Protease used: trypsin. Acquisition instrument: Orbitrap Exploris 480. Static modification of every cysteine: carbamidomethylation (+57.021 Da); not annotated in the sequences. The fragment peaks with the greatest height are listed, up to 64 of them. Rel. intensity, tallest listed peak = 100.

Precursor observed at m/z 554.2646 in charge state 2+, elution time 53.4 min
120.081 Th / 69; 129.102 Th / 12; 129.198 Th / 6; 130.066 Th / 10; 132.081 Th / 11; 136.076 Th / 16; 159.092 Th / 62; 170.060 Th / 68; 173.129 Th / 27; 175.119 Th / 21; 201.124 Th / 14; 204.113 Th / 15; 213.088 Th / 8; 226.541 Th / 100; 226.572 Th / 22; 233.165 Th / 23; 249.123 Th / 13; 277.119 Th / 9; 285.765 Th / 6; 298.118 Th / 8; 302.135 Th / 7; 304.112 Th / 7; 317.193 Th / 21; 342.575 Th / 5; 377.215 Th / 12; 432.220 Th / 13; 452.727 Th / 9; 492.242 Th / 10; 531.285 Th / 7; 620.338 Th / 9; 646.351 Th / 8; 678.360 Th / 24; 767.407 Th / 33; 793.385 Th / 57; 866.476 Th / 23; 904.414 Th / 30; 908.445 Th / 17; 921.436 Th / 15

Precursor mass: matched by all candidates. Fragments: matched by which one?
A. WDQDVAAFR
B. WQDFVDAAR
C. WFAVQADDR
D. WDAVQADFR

B, WQDFVDAAR.

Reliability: near certain, 99%
Explained peaks: 120.081: immonium F, 159.092: immonium W, 175.119: y1, 298.118: b2-NH3, 317.193: y3, 432.220: y4, 531.285: y5, 678.360: y6, 793.385: y7, 904.414: y8-NH3, 921.436: y8
Likely also present: IFETSDVVFKDTTR, 3+, precursor 553.29. Ions: 377.215: y3, 492.242: y4, 620.338: y5, 767.407: y6, 866.476: y7